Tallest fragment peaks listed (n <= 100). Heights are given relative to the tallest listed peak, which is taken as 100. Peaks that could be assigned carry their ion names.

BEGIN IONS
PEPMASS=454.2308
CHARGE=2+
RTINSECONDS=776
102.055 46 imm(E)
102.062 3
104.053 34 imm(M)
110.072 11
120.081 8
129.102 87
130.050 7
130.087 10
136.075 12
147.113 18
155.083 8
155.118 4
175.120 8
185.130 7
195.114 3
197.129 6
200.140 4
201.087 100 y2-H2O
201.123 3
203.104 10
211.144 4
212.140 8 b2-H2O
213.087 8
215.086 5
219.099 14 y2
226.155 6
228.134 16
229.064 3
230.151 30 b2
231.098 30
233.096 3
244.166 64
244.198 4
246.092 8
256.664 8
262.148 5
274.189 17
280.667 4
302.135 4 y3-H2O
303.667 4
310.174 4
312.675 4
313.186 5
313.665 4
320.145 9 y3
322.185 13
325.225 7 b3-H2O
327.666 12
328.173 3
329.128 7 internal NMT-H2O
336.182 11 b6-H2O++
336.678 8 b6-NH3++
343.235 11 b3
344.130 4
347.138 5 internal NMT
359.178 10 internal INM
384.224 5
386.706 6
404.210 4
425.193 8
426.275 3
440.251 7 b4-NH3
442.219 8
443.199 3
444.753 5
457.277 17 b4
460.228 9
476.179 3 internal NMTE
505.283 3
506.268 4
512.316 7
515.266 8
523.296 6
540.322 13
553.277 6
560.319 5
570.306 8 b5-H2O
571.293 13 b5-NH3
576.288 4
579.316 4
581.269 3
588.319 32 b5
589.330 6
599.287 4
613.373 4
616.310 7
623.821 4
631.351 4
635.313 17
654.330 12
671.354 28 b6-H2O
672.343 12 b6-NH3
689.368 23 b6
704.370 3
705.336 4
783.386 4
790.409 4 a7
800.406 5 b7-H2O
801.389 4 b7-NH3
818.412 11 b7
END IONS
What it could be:
- TKINMTEA (very strong, 99%)
Calculated monoisotopic mass: 906.4481 Da
Mass error: -1.1 ppm
Explained intensity: 43%
Bonds covered: 6 of 7
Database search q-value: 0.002
Protein: Tungsten containing formylmethanofuran dehydrogenase, subunit F (fwdF, Q6LXV1)
Residues: 331-338
Specificity: one end was not made by the enzyme
Residues the ladder does not order: T1-K2

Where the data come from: Species listed for the study: Nitratidesulfovibrio vulgaris str. Hildenborough and Methanococcus maripaludis S2. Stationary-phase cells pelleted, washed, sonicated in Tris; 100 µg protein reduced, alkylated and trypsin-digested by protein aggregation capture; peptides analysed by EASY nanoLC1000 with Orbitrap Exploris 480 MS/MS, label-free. Sample details: treatment: monoculture; material: whole cells; medium: CCMA medium, anaerobic, 37 °C; time: stationary phase. The proteins had been digested by trypsin. The instrument in this experiment was Orbitrap Exploris 480; ions were fragmented by HCD.